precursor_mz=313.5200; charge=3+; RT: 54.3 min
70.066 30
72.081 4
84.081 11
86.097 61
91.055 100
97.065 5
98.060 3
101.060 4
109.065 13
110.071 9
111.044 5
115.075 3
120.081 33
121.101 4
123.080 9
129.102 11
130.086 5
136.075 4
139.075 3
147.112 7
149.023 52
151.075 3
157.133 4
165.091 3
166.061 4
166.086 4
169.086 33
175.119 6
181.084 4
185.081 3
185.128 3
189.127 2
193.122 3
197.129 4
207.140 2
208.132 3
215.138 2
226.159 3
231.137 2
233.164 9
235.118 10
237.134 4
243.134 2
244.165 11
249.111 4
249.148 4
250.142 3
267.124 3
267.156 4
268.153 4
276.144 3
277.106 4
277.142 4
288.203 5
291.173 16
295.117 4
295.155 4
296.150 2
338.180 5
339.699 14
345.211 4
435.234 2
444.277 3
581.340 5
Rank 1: LFPHVTPK
Posterior probability: 99%
Modifications: none | Molecular formula: C46H71N11O10 | Calculated mass: 937.5385 Da | Mass error: -0.4 ppm | Intensity explained: 40% | Cleavages seen: 6 of 7 | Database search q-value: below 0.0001 | From protein: Ceramide transfer protein (Cert1, Q9EQG9) | Location: 227-234 | Taxon: Mus musculus | Residues the ladder does not order: L1-F2
Annotated peaks:
70.066 30 immonium P
72.081 4 immonium V
84.081 11 immonium K-17
86.097 61 immonium L/I
91.055 100 ?
97.065 5 ?
98.060 3 ?
101.060 4 ?
109.065 13 ?
110.071 9 immonium H
111.044 5 ?
115.075 3 ?
120.081 33 immonium F
121.101 4 ?
123.080 9 ?
129.102 11 y1-18
130.086 5 y1-17
136.075 4 ?
139.075 3 ?
147.112 7 y1
149.023 52 ?
151.075 3 ?
157.133 4 ?
165.091 3 ?
166.061 4 ?
166.086 4 ?
169.086 33 ?
175.119 6 ?
181.084 4 ?
185.081 3 ?
185.128 3 ?
189.127 2 ?
193.122 3 ?
197.129 4 ?
207.140 2 ?
208.132 3 ?
215.138 2 ?
226.159 3 ?
231.137 2 ?
233.164 9 a2
235.118 10 ?
237.134 4 ?
243.134 2 ?
244.165 11 y2
249.111 4 ?
249.148 4 ?
250.142 3 ?
267.124 3 ?
267.156 4 ?
268.153 4 ?
276.144 3 ?
277.106 4 ?
277.142 4 ?
288.203 5 ?
291.173 16 y5^2+
295.117 4 ?
295.155 4 ?
296.150 2 ?
338.180 5 int HVT
339.699 14 y6^2+
345.211 4 y3
435.234 2 int PHVT
444.277 3 y4
581.340 5 y5

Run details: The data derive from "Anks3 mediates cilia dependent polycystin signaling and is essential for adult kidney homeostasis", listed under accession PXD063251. organism=Mus musculus. The study asks how Anks3 mediates cilia-dependent polycystin signaling in the kidney. Anks3 was immunoprecipitated from primary kidney cell cultures of an inducible Pkd1 conditional mouse line, with (Pkd1 knockout) or without (wild type) in vitro doxycycline induction, three mice each. The Anks3 interactors and phosphorylation changes were compared by label-free proteomics. Protease for the digest: trypsin. Data acquired on Q Exactive Plus.